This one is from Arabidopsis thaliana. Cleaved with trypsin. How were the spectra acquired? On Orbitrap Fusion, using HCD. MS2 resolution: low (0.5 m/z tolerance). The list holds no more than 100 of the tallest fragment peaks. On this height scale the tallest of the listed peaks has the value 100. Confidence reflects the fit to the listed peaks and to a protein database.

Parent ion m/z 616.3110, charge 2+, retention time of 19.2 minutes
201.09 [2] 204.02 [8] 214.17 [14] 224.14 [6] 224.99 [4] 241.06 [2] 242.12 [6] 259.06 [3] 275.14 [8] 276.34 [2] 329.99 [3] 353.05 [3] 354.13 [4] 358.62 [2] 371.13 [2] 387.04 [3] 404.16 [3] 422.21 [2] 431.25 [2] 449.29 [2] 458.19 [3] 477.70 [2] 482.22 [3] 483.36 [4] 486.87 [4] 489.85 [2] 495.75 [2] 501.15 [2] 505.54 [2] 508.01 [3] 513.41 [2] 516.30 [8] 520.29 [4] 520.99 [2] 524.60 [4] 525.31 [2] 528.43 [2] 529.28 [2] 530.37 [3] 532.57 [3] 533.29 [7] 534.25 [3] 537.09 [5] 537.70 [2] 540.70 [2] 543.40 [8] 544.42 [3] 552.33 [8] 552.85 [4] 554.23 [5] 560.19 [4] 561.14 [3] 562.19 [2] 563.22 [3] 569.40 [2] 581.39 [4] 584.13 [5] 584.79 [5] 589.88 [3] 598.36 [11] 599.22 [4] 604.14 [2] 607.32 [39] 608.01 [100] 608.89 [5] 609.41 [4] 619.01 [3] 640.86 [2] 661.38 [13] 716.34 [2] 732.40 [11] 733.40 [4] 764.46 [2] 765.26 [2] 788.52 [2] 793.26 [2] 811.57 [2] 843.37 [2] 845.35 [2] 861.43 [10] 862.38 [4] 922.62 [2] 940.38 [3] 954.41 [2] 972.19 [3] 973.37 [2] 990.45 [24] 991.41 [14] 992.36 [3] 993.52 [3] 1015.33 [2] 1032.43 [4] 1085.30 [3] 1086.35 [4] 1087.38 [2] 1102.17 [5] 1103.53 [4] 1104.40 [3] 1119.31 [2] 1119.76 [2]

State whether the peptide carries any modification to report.
Negative.

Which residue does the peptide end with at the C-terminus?
Lysine (K)

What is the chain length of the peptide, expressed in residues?
11 residues.

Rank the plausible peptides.
QLEEAKEEAGK [confident]

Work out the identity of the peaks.
607.32: p-H2O²⁺; 990.45: y(9); 991.41: y(9) isotope; 214.17: a(2); 661.38: y(6); 732.40: y(7); 861.43: y(8); 204.02: y(2); 543.40: b(10)²⁺ or y(10)-H2O²⁺; 275.14: y(3); 516.30: y(5)-NH3; 533.29: y(5); 242.12: b(2); 224.14: b(2)-H2O; 554.23: b(5)-NH3; 354.13: b(3)-NH3; 1103.53: y(10); 733.40: y(7) isotope; 862.38: y(8) isotope; 482.22: b(4)-H2O; 534.25: y(5) isotope; 940.38: b(8)-NH3; 404.16: y(4); 1104.40: y(10) isotope

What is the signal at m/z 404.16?
m/z 404.16, ion y(4), the last 4 residues (EAGK), charge 1+.

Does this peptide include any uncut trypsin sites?
1, namely after K6.

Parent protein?
Nuclear-pore anchor (NUA, A4GSN8), residues 1470 to 1480; the same sequence is also encoded elsewhere (other genes: 2).

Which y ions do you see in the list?
y2, y3, y4, y5, y6, y7, y8, y9 and y10.